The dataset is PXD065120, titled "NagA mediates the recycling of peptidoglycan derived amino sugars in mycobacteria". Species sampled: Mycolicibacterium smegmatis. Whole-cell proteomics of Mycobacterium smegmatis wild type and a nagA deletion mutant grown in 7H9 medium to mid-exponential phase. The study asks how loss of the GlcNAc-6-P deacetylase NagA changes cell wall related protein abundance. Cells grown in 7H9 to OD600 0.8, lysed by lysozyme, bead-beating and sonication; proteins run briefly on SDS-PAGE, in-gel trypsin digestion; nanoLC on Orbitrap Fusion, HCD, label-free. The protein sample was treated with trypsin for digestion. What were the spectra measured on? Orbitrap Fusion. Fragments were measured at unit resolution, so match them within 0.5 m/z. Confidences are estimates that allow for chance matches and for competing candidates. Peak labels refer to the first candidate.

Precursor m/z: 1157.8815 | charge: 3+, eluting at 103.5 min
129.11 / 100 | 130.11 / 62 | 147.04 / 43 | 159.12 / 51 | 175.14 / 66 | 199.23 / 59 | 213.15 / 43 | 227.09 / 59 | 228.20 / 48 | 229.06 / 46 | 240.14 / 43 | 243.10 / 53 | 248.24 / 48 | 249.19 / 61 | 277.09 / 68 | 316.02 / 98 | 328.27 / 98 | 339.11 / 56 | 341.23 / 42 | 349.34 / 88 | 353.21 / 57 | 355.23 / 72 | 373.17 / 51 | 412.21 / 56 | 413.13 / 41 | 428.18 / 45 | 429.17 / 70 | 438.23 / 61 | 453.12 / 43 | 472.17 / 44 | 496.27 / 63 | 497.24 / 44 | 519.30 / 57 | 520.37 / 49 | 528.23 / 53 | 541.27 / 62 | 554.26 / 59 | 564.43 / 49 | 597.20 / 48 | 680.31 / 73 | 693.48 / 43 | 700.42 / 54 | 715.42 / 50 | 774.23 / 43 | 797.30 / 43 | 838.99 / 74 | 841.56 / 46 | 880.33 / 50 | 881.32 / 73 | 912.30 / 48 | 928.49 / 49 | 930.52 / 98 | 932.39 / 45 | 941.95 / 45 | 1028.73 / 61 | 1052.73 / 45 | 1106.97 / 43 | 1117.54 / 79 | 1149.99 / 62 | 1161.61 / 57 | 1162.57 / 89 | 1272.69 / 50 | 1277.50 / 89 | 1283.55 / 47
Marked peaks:
y1-H2O: 129.11
b8: 930.52
y3: 349.34
b2: 277.09
y4: 496.27
a2: 249.19
y10: 1161.61
b4: 519.30
y2: 248.24
y16^2: 932.39
y1: 147.04
b20^2: 1106.97
Rank 1: EFIEKPADPPGTPDDPEQTFVSMGNYIFTTK
Confidence: good
Modified residues: none
Calculated monoisotopic mass: 3470.6228 Da
Mass error: -0.0 ppm
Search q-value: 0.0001